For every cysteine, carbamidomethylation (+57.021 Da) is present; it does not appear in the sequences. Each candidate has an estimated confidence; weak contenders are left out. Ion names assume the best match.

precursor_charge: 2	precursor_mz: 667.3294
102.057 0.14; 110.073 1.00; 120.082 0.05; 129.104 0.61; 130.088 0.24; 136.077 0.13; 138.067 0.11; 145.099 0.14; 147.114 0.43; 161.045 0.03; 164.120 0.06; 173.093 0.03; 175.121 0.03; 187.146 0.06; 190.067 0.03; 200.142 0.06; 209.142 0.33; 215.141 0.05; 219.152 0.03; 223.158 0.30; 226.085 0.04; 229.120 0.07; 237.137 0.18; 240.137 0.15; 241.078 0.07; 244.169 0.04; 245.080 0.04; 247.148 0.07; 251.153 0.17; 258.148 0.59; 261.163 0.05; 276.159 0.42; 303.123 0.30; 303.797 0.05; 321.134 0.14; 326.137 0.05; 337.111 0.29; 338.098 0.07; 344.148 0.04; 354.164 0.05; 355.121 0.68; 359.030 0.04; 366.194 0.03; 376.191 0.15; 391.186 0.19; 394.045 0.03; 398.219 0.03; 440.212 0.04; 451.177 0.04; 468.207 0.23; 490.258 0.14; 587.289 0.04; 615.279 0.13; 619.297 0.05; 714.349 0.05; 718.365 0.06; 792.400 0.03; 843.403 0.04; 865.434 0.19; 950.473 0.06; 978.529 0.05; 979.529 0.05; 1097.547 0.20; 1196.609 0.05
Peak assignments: -
Best candidate: no reliable match
Observed mass: 1332.644 Da

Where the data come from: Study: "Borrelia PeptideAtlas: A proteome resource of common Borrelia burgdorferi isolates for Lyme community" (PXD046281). The sample analysed here came from Borreliella burgdorferi. Recorded for this sample: strain: B31; time: stationary phase; method: Q Exactive.